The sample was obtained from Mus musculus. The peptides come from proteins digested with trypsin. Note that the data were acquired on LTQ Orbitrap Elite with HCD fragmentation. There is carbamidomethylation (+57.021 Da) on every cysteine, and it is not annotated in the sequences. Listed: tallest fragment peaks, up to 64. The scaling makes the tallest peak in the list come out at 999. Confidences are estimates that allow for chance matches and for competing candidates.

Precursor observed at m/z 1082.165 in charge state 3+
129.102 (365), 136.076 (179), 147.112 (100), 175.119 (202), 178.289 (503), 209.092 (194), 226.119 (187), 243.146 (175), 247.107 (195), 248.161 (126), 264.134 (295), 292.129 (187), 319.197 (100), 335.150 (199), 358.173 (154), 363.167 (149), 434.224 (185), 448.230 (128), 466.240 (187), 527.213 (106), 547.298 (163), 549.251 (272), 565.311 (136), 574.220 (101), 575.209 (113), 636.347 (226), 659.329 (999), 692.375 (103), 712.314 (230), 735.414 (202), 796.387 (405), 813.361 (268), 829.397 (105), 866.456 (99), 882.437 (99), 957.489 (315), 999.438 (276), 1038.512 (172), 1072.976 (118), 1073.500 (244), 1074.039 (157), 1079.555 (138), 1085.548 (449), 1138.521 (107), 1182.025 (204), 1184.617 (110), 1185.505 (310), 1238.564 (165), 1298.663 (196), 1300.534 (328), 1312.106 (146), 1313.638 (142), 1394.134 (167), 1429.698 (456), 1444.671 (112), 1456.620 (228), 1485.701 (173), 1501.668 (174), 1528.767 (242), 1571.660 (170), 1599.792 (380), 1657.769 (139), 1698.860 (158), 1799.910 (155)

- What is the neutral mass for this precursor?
  Applying (m/z − 1.00728) × 3 yields 3243.473 Da.

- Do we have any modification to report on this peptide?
  The answer is no.

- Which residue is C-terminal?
  R, that is, arginine.

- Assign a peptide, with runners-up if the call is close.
  NKDTYFLSSEECITAGDFQNKHPNICR (99%)

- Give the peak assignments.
  y1 at 175.119; y2 at 335.150; y3 at 448.230; y5 at 659.329; y6 at 796.387; y8 at 1038.512; y10 at 1313.638; y12 at 1485.701; y14 at 1657.769; y14^2+ at 829.397; y19^2+ at 1138.521; y20^2+ at 1182.025; y21^2+ at 1238.564; y22^2+ at 1312.106; y25^2+ at 1501.668; b2 at 243.146; b3 at 358.173; b7 at 882.437; b2-NH3 at 226.119; b12-H2O at 1456.620; internal-DTYF at 527.213; imm(Y) at 136.076